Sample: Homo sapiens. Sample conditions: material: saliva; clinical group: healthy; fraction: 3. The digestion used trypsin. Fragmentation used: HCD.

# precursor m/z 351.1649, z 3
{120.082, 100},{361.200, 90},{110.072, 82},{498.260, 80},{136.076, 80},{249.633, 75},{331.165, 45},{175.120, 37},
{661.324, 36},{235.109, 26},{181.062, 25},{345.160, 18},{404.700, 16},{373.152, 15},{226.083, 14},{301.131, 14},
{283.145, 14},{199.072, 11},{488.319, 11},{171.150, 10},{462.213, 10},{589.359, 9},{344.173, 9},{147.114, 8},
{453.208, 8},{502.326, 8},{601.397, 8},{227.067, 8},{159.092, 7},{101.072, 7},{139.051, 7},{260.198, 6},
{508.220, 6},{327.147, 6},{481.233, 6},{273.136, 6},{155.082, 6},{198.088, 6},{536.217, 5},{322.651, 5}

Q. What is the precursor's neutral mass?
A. The expression (m/z − 1.00728) × 3 evaluates to 1050.473 Da.

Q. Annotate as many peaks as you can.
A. 175.120 y1; 361.200 y2; 498.260 y3; 249.633 y3++; 661.324 y4; 331.165 y4++; 404.700 y5++; 462.213 y6++; 344.173 y2-NH3; 481.233 y3-NH3; 322.651 y4-NH3++; 453.208 y6-H2O++; 226.083 b2-H2O; 227.067 b2-NH3; 373.152 b3-H2O; 536.217 b4-H2O; 101.072 a1; 345.160 parent-H2O+++; 273.136 YH-CO internal; 301.131 YH internal; 110.072 imm. H; 120.082 imm. F; 136.076 imm. Y; 159.092 imm. W

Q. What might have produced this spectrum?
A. QDFYHWR - 99%

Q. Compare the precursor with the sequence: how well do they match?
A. Computed m/z 351.1630, giving +5.4 ppm error.

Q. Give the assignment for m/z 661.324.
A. For m/z 661.324, the assignment is y4: the last 4 residues (YHWR), charge 1+.

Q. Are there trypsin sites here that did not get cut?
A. No site was missed.

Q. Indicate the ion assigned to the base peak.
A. The ion imm. F gives the peak at m/z 120.082; it corresponds to the immonium ion of phenylalanine.